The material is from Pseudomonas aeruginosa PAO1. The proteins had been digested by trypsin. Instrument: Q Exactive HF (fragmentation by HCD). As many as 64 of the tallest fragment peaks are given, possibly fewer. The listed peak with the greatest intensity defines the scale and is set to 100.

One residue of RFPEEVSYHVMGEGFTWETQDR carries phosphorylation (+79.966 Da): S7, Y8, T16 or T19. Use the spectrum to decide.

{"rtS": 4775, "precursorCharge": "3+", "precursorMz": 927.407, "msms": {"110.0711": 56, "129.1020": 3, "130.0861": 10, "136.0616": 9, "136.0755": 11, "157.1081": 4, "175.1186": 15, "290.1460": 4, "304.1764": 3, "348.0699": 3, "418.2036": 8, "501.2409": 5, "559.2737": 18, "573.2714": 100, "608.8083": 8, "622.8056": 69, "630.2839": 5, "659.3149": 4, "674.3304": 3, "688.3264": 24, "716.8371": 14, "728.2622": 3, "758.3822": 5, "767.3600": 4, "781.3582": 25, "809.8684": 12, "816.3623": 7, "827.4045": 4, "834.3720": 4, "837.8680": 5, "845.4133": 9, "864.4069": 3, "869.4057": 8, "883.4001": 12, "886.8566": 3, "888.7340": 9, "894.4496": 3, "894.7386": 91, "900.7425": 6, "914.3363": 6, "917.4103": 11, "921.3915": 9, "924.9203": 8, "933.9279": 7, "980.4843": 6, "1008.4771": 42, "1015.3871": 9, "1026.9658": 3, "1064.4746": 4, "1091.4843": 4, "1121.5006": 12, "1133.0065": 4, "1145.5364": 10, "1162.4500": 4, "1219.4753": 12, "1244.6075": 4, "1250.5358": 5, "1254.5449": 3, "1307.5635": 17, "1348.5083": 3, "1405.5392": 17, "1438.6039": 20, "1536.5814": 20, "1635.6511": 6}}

T19 accounts for y6 at 914.3363, b16²⁺ at 933.9279 and b18²⁺ at 1091.4843, which T16 cannot do. Evidence: b9²⁺ at 573.2714, b10²⁺ at 622.8056 and b8 at 1008.4771. Fits T19. Does not fit Y8. Compatible with b9²⁺ at 573.2714, b10²⁺ at 622.8056 and b8 at 1008.4771: T19. Not compatible: S7. The position is T19, as in RFPEEVSYHVMGEGFTWET[Phospho]QDR.

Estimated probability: 90%
Peaks accounted for:
- Imm-H, 110.0711
- Imm-Y, 136.0755
- y1-H2O, 157.1081
- y1, 175.1186
- y2, 290.1460
- b2, 304.1764
- y3, 418.2036
- y4-H3PO4, 501.2409
- b9²⁺, 573.2714
- b10²⁺, 622.8056
- y5-H3PO4, 630.2839
- b5, 659.3149
- b11²⁺, 688.3264
- b12²⁺, 716.8371
- y5, 728.2622
- b6, 758.3822
- b13²⁺, 781.3582
- b14²⁺, 809.8684
- y6-H3PO4, 816.3623
- b7-H2O, 827.4045
- y14-H3PO4²⁺, 837.8680
- b7, 845.4133
- b15²⁺, 883.4001
- y14²⁺, 886.8566
- p-H3PO4³⁺, 894.7386
- y6, 914.3363
- y7-H3PO4, 917.4103
- p-H2O³⁺, 921.3915
- b16-H2O²⁺, 924.9203
- b16²⁺, 933.9279
- a8, 980.4843
- b8, 1008.4771
- y7, 1015.3871
- b17²⁺, 1026.9658
- y8-H3PO4, 1064.4746
- b18²⁺, 1091.4843
- y9-H3PO4, 1121.5006
- b19-H3PO4²⁺, 1133.0065
- b9, 1145.5364
- y8, 1162.4500
- y9, 1219.4753
- b10, 1244.6075
- y10-H3PO4, 1250.5358
- b21-H3PO4²⁺, 1254.5449
- y11-H3PO4, 1307.5635
- y10, 1348.5083
- y11, 1405.5392
- y12-H3PO4, 1438.6039
- y12, 1536.5814
- y13, 1635.6511